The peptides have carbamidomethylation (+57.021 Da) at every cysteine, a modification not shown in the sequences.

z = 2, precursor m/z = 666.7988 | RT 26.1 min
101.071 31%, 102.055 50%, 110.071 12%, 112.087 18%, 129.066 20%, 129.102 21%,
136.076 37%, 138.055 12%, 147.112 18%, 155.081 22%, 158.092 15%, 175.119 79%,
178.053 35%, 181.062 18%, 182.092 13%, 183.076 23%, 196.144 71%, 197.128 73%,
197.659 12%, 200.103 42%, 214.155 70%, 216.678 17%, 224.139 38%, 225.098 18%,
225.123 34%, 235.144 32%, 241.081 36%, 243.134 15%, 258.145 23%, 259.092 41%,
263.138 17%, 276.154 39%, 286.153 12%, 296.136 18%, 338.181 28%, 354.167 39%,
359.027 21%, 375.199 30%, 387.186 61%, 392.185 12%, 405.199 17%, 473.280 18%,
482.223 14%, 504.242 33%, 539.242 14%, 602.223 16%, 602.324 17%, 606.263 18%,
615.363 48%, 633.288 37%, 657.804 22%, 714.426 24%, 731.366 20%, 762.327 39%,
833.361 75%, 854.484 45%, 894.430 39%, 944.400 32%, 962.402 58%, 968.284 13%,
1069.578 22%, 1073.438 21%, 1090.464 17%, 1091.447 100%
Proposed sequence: QLEEAEEEAQ[+0.9840]R (95%)
Theoretical neutral mass: 1331.5841 Da; Mass error: -0.8 ppm; Matched intensity: 42%; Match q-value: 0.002; Stretches of unproven order: Q1-L2, A9-Q10
What each peak is:
101.07	a1
102.06	imm(E)
112.09	imm(R-NH3)
158.09	y1-NH3
175.12	y1
214.16	a2
224.14	b2-H2O
225.12	b2-NH3
286.15	y2-H2O
354.17	b3-NH3
375.20	y3
482.22	b4-H2O
504.24	y4
633.29	y5
762.33	y6
833.36	y7
944.40	y8-H2O
962.40	y8
1073.44	y9-H2O
1091.45	y9

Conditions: Source species: Homo sapiens. Enzymatic digestion was performed using trypsin. The mass spectrometer used was Q Exactive HF, with HCD as the fragmentation method.